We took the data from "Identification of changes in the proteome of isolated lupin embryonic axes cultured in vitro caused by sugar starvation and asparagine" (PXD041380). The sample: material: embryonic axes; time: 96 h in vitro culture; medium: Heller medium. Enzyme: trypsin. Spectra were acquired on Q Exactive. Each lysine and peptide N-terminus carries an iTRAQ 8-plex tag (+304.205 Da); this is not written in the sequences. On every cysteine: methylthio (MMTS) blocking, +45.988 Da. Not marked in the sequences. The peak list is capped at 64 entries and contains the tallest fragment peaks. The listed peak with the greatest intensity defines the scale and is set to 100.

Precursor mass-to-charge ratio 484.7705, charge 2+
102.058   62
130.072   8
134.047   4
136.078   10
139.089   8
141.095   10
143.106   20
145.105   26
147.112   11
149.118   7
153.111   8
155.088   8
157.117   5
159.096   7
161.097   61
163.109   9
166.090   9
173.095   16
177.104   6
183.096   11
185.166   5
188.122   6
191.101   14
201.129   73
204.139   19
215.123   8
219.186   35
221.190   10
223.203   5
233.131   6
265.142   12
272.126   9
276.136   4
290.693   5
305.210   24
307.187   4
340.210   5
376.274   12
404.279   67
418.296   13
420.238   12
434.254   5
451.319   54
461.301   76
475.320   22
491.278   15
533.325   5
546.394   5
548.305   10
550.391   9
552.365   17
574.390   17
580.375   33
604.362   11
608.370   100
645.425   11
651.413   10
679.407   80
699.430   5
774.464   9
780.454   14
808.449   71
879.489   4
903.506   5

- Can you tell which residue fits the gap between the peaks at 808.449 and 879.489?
  Subtraction gives 71.040, which matches the residue mass of alanine (A) (71.037).

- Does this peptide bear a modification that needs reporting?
  Modifications to report: none.

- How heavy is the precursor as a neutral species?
  Computed: 967.526 Da. Method: (m/z − 1.00728) × 2.

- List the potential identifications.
  VGFAEAA
Probability correct: 0.95

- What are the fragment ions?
  608.370 = b3, 679.407 = b4, 461.301 = b2, 808.449 = b5, 404.279 = b1, 580.375 = a3, 305.210 = whole tag, 780.454 = a5, 651.413 = a4, 272.126 = y3-H2O, 879.489 = b6

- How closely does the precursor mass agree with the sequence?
  The deviation from the calculated m/z of 484.7714 is -1.8 ppm.

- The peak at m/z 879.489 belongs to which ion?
  m/z 879.489: b6, the first 6 residues (VGFAEA), charge 1+.

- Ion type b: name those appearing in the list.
  b1, b2, b3, b4, b5 and b6.

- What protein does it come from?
  Putative phytepsin (Lalb_Chr18g0056551, A0A6A4P4W8, Lupinus albus), residues 508 to 514 (shared; other genes: 2).